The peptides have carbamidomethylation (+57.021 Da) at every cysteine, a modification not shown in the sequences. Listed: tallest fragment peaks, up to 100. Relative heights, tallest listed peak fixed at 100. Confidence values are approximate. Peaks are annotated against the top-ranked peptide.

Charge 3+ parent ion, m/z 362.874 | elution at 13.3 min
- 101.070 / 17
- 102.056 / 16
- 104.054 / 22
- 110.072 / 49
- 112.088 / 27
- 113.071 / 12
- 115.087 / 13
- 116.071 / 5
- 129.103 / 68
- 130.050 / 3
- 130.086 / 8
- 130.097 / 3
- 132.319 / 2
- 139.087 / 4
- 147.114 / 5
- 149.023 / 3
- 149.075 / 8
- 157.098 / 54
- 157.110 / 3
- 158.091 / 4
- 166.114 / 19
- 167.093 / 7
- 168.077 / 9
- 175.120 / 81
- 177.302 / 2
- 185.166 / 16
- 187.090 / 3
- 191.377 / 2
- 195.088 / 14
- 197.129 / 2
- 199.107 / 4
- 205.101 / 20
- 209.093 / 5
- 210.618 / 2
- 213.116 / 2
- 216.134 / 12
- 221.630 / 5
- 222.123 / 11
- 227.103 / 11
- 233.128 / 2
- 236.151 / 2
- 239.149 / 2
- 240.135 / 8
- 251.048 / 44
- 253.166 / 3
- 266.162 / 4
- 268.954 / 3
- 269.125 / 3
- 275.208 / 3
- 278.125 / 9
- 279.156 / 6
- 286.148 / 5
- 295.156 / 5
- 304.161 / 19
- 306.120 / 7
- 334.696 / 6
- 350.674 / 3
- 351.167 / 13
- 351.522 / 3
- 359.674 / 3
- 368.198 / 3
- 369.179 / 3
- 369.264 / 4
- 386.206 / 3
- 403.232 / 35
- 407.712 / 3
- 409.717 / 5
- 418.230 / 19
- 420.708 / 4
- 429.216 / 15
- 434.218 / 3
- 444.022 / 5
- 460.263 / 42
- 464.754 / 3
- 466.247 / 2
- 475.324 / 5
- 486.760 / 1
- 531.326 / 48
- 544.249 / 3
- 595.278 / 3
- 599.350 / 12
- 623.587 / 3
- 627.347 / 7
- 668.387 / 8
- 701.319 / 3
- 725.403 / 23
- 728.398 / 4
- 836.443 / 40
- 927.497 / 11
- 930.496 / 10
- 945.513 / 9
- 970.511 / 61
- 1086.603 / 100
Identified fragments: {"102.056": "E immonium", "112.088": "R-17 immonium", "157.110": "y1-18", "158.091": "y1-17", "166.114": "y2^2", "175.120": "y1", "185.166": "a2", "221.630": "y3-18^2", "222.123": "y3-17^2", "286.148": "y4-18^2", "295.156": "y4^2", "350.674": "y5-18^2", "351.167": "y5-17^2", "359.674": "y5^2", "369.264": "b3", "429.216": "y6-17^2", "460.263": "y3", "599.350": "a5", "627.347": "b5", "701.319": "y5-17", "970.511": "y7-17", "1086.603": "precursor"}
Possible identities:
- VIREEERR - 0.95
PTMs: none
Chemical formula: C44H79N17O15
Theoretical neutral mass: 1085.5942 Da
Matched intensity: 38%
Bond coverage: 5 of 7
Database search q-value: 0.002
Observed mass: 1085.600 Da
Order not fixed by the main ion series: V1-R3
Likely also present: TMQGHKVER, 3+, precursor 362.52. Ions: y2 304.161, y3 403.232, y4 531.326, y5 668.387, y6 725.403

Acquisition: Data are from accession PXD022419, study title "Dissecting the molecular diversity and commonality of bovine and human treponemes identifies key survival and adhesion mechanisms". The sample: material: cell pellet. The protease here was trypsin. MS used: Q Exactive.